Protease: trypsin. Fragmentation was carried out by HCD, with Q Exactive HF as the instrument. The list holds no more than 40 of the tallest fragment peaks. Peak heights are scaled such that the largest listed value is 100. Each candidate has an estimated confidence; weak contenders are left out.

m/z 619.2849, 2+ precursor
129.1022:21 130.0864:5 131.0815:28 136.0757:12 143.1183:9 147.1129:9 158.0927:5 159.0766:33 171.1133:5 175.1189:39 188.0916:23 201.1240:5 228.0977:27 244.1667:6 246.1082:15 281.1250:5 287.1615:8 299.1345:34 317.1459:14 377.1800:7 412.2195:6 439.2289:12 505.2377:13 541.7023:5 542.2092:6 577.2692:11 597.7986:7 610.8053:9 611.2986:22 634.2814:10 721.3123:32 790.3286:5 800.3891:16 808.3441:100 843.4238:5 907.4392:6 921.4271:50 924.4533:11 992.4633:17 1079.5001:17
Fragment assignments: 175.1189 (y1) | 377.1800 (y3) | 505.2377 (y4) | 634.2814 (y5) | 721.3123 (y6) | 808.3441 (y7) | 921.4271 (y8) | 992.4633 (y9) | 1079.5001 (y10) | 159.0766 (b2) | 246.1082 (b3) | 317.1459 (b4) | 158.0927 (y1-17) | 790.3286 (y7-18) | 228.0977 (b3-18) | 299.1345 (b4-18) | 412.2195 (b5-18) | 131.0815 (a2) | 201.1240 (int LS)
What it could be: {"SASALSSEQSDR": "firm"}
Molecular formula: C47H80N16O23 | Theoretical neutral mass: 1236.5582 Da | Mass error: -2.4 ppm | Bonds covered: 9 of 11 | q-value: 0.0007 | Order not shown by the fragments: S1-A2, S10-D11